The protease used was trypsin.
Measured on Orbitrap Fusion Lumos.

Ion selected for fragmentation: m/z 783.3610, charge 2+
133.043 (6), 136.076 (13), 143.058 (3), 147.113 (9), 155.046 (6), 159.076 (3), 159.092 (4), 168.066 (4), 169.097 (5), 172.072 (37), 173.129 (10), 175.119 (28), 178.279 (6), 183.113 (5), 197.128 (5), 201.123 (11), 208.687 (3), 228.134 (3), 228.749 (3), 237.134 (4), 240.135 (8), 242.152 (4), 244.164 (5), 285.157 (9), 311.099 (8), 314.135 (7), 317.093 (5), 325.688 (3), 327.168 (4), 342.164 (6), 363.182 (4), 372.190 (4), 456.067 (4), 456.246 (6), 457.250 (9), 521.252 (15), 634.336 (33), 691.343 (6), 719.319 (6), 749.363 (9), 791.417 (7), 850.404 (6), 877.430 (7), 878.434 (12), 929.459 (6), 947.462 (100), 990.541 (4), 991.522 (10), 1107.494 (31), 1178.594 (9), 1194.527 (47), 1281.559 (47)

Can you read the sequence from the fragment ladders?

Taking the precursor at m/z 783.3610 with its charge of 2+, we get a neutral mass of 1564.707 Da.

With water plus a proton (19.018) as the starting point, the y ladder from the C-terminus reads:
y1 175.119: +156.101 = R
y3 363.182: +188.063 = a gap that fits G + M, or S + T (order open)
y5 521.252: +158.070 = a gap that fits A + S, or G + T (order open)
y6 634.336: +113.084 = L/I
y7 749.363: +115.027 = a gap consistent with D
y8 850.404: +101.041 = T
y9 947.462: +97.058 = P
y10 1107.494: +160.032 = C(+57.02)
y11 1194.527: +87.033 = S
y12 1281.559: +87.032 = S
MH+ - last y ion: 284.16 = a gap that fits Q + R (order open)

b ions in order from the N-terminus, measured from a proton (1.007):
b2 172.072: +171.065 = a gap that fits G + N (order open)
b3 285.157: +113.085 = L/I
b4 372.190: +87.033 = S

These singly charged ions give only part of the sequence: [gap 171.065]LSSC(+57.02)PT[gap 115.027]L[gap 158.070][gap 188.063]R. Each L may be isoleucine.

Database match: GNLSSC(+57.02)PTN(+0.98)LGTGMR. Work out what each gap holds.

The gap of 171.065 is GN, calculated 171.064.
The gap of 115.027 is N(+0.98), calculated 115.027.
The gap of 158.070 is GT, calculated 158.069.
The gap of 188.063 is GM, calculated 188.062.
Whole peptide: calculated 1564.697 Da, measured 1564.707.

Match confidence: 99%
Marked peaks: imm. C(cam) = 133.043, b2-NH3 = 155.046, int(GT) = 159.076, b2 = 172.072, int(LS-CO) = 173.129, y1 = 175.119, int(LS-H2O) = 183.113, int(LS) = 201.123, int(NL) = 228.134, b3 = 285.157, int(PTN(+0.98)) = 314.135, y3 = 363.182, b4 = 372.190, y5 = 521.252, y6 = 634.336, y7 = 749.363, y8 = 850.404, y9-H2O = 929.459, y9 = 947.462, y10 = 1107.494, y11 = 1194.527, y12 = 1281.559